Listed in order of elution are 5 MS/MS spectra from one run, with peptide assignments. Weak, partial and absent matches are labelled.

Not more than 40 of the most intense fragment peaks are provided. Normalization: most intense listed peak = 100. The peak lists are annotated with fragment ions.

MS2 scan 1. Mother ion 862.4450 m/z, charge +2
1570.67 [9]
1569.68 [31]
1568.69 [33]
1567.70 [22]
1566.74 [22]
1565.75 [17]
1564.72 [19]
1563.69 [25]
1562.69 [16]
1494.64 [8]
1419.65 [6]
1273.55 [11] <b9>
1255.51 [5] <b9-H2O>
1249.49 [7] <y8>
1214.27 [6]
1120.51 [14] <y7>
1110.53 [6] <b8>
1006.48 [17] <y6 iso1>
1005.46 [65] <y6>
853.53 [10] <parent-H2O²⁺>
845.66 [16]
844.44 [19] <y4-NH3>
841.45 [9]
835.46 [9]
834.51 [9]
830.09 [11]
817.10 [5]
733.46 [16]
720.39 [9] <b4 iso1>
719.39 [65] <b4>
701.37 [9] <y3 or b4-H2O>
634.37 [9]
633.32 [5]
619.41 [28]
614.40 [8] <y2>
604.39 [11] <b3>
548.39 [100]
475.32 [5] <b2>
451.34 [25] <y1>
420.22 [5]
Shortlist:
* (tmtpro)-GLEDGSC(cam)SYK(tmtpro) (prob. 0.99)
Molecular formula: C61[13C]14H120N14[15N]4O25S
Protein match: Heterogeneous nuclear ribonucleoprotein L (HNRNPL, P14866)
Precursor neutral mass: 1722.875 Da
Cleavage: one end was not made by the enzyme
Stretches of unproven order: G1-L2, G5-S8

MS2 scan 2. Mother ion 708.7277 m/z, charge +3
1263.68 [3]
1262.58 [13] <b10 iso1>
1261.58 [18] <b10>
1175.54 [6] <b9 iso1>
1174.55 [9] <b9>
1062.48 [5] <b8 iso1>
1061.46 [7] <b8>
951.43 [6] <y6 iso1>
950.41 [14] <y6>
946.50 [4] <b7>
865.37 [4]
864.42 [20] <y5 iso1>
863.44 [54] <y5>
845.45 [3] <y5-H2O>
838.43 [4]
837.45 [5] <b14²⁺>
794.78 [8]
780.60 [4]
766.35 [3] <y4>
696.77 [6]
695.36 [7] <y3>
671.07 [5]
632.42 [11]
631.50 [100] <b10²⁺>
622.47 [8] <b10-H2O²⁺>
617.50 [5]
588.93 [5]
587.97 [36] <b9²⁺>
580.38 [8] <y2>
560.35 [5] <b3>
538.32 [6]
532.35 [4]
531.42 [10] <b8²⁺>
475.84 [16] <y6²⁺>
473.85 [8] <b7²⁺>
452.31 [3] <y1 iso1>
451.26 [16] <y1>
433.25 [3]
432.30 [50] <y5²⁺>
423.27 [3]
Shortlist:
* (tmtpro)-GVVTN(deam)GLDLSPADEK(tmtpro) (prob. 0.95)
Molecular formula: C80[13C]14H156N18[15N]4O32
Protein match: Neurofilament medium polypeptide (NEFM, P07197)
Precursor neutral mass: 2123.161 Da
Stretches of unproven order: G1-V3, T4-L7

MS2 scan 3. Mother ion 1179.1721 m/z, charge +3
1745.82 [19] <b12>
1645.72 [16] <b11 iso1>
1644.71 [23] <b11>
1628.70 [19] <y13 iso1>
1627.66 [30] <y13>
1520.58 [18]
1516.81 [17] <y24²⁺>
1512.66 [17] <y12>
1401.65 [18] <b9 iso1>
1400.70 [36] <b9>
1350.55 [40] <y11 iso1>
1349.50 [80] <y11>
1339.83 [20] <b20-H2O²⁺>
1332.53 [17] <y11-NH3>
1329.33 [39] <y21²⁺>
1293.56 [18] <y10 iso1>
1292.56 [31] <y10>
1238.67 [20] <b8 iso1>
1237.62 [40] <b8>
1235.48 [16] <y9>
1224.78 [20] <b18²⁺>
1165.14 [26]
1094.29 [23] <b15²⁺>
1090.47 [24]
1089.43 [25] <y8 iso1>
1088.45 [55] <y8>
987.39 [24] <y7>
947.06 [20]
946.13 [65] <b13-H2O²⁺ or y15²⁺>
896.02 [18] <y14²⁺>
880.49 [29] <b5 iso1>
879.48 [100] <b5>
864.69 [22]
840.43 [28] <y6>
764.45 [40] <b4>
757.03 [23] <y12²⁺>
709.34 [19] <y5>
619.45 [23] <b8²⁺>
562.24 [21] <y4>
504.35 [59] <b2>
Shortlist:
* (tmtpro)-AQPYDPNFYDETYDYGGFTM(ox)MFDDR(cit)R (prob. 0.70)
* (tmtpro)-AQPYDPNFYDETYDYGGFTMM(ox)FDDR(cit)R (prob. 0.10)
* (tmtpro)-AQPYDPNFYDETYDYGGFTM(ox)MFDDRR(cit) (prob. 0.10)
Positional isomers that this scan does not fully resolve.
Protein match: Heterogeneous nuclear ribonucleoprotein K (HNRNPK, P61978)
Precursor neutral mass: 3534.494 Da

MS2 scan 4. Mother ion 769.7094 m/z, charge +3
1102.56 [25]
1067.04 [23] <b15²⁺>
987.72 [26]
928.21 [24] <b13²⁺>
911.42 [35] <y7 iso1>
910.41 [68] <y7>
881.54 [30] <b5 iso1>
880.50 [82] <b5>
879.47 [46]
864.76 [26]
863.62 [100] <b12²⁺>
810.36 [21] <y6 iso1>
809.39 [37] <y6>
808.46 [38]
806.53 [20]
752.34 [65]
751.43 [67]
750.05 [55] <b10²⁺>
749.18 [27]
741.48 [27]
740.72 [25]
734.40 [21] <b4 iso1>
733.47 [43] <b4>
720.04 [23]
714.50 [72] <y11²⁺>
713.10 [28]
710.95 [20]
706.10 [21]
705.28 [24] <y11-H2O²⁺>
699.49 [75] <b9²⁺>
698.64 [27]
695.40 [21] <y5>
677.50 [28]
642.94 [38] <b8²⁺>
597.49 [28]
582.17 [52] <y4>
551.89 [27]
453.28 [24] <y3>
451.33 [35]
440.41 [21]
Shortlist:
* (tmtpro)-SLDLFN(deam)C(cam)EITNLEDYR (prob. 0.80)
* anything else (prob. 0.20)
Precursor neutral mass: 2306.106 Da

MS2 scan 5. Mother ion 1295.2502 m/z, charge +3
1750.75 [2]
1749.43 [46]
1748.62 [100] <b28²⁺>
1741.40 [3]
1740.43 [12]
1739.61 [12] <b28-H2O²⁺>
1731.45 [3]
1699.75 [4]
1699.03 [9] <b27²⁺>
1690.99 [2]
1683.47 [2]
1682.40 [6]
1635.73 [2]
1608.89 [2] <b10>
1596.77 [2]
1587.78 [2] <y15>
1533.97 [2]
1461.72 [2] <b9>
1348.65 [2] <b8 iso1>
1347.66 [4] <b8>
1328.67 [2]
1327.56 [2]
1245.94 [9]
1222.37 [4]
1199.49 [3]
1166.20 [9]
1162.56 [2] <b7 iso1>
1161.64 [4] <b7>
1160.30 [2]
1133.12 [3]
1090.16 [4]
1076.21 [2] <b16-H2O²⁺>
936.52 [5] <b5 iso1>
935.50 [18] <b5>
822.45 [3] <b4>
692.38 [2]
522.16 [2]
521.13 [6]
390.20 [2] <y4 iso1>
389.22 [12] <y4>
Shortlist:
* (tmtpro)-C(cam)VEELPEWNFDGSSTLQSEGSNSDM(ox)YLVPAAM (prob. 0.85)
* anything else (prob. 0.15)
Molecular formula: C160[13C]7H252N38[15N]2O60S3
Protein match: Glutamine synthetase (GLUL, P15104)
Precursor neutral mass: 3882.729 Da
Cleavage: one end was not made by the enzyme
Stretches of unproven order: C1-E4, P6-E7, D11-Q17, S18-L27, P29-M32

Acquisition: Sample origin: Homo sapiens. Recorded for this sample: material: retina (macular punch inferior to fovea); mixed in multiplex: post-mortem interval 12 h and 18 h, 7 donors; fraction: high pH fraction 22% acetonitrile. The enzyme used for digestion was trypsin. Precursors were fragmented using CID; instrument: Orbitrap Eclipse. Fragment tolerance: 0.5 m/z.